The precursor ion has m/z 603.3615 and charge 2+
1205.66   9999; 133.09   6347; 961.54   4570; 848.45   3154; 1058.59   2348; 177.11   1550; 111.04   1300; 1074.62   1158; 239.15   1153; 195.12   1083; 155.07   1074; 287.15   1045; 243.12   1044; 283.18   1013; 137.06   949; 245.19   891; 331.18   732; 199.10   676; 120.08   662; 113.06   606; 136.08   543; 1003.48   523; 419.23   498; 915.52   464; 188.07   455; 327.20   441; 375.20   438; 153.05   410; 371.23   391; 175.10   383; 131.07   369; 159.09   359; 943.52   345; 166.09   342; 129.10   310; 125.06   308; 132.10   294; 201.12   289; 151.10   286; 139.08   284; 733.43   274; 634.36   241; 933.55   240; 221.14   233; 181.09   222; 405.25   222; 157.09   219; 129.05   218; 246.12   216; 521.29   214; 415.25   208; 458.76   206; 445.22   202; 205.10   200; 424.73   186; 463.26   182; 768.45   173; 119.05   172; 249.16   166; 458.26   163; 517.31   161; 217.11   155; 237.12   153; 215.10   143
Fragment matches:
132.10  y1 +L
245.19  y2 +L
405.25  b3 +KYL
634.36  b5 +TQ
733.43  b6 +V
848.45  b7 +D
424.73  b7++
961.54  b8 +I
1074.62  b9 +L
943.52  b8-H2O
136.08  Y immonium
Best candidate: KYLTQVDILL, 0.99
Error: +1.4 ppm
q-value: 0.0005
From protein: Holliday junction recognition protein (HJURP, Q8NCD3)
Residues: 149-158
Organism: Homo sapiens
Measured neutral mass: 1204.708 Da

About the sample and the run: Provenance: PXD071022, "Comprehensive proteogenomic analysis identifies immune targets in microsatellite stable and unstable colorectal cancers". Species sampled: Homo sapiens. The peptides were analyzed without enzymatic digestion. The instrument was Orbitrap Ascend.